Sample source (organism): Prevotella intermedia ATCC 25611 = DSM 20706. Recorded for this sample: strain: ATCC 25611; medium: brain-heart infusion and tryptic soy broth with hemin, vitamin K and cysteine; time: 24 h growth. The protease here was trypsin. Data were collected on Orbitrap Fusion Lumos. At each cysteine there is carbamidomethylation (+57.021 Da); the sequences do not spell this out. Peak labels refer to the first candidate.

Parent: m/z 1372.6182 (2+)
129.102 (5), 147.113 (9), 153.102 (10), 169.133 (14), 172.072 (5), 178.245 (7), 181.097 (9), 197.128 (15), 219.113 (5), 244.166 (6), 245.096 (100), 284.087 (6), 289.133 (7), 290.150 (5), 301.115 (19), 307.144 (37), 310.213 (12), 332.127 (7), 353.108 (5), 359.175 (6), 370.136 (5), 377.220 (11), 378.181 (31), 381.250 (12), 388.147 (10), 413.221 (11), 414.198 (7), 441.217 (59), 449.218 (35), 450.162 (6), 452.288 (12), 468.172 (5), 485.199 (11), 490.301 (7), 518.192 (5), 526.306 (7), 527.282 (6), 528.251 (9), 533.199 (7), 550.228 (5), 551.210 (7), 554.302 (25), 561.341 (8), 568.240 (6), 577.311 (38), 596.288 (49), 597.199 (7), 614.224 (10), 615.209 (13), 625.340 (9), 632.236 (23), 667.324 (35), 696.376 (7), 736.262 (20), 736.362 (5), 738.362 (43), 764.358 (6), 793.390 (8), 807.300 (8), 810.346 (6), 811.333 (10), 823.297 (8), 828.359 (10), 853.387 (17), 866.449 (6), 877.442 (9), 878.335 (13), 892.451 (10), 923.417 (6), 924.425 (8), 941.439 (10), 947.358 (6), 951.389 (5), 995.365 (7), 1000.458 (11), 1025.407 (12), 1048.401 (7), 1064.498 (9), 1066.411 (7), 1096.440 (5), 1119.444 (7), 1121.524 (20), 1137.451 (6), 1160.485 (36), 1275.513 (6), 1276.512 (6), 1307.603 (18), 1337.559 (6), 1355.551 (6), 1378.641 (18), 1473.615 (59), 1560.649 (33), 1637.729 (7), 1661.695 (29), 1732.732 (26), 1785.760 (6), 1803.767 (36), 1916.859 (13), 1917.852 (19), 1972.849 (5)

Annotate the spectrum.
129.10 y1-H2O, 147.11 y1, 169.13 int PV-CO, 172.07 b2, 197.13 int PV, 219.11 int AF, 245.10 int PM[Oxidation], 284.09 b3-NH3, 289.13 y2-H2O, 290.15 int AAF, 301.12 b3, 307.14 y2, 310.21 int PVI, 332.13 int SPM[Oxidation], 370.14 b4-H2O, 378.18 y3, 381.25 int PVIA, 388.15 b4, 441.22 int PM[Oxidation]PV, 449.22 y4, 452.29 int PVIAA, 468.17 b5-NH3, 485.20 b5, 554.30 int PM[Oxidation]PVI, 568.24 b6-CH4SO, 596.29 y5, 614.22 b6-H2O, 615.21 b6-NH3, 625.34 int PM[Oxidation]PVIA, 632.24 b6, 667.32 y6, 736.26 int PTDCFD, 738.36 y7, 764.36 b8-CH4SO, 810.35 b8-H2O, 811.33 b8-NH3, 828.36 b8, 853.39 y8, 877.44 b9-CH4SO, 941.44 b9, 1000.46 y9, 1160.49 y10, 1275.51 y11, 1276.51 y11 M+1, 1473.62 y13, 1560.65 y14, 1661.70 y15, 1732.73 y16, 1785.76 y17-H2O, 1803.77 y17, 1916.86 y18, 1917.85 y18 M+1

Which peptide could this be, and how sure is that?
1) NGESPM[Oxidation]PVIAATSPTDCFDAAFAACK, 0.90

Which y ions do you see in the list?
y1, y2, y3, y4, y5, y6, y7, y8, y9, y10, y11, y13, y14, y15, y16, y17 and y18.

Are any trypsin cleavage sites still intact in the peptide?
Zero missed sites.

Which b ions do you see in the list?
b2, b3, b4, b5, b6, b8 and b9.